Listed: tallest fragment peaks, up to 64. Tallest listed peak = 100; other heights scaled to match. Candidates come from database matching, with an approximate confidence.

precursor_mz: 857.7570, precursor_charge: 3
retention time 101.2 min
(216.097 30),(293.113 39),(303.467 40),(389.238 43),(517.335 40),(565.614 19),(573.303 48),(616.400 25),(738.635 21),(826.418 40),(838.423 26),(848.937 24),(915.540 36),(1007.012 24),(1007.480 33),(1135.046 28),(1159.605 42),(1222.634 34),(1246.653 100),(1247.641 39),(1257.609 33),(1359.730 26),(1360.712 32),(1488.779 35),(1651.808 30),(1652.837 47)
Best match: AGSSGQAM[Oxidation]TIYELSDEDALVKLEK 99%
Elemental formula: C109H179N27O42S
Error: +2.7 ppm
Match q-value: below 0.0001
From protein: DEAD-box ATP-dependent RNA helicase CshB (cshB, A0ABN3ZFP7)
Position in protein: 339-362
Observed mass: 2570.249 Da
Annotated peaks: y3 at 389.238, y4 at 517.335, y5 at 616.400, y8 at 915.540, y10 at 1159.605, y11 at 1246.653, y12 at 1359.730, y13 at 1488.779, y14^2+ at 826.418, y17^2+ at 1007.012, y20^2+ at 1135.046, b3 at 216.097, YE internal at 293.113

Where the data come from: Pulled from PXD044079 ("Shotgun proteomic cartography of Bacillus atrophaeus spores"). The sample comes from Bacillus atrophaeus ATCC 9372. Sample details: strain: ATCC 9372; material: spores; extract: SDS-PAGE single band, trypsin digest. Protease: trypsin. The measurements were made on Q Exactive HF.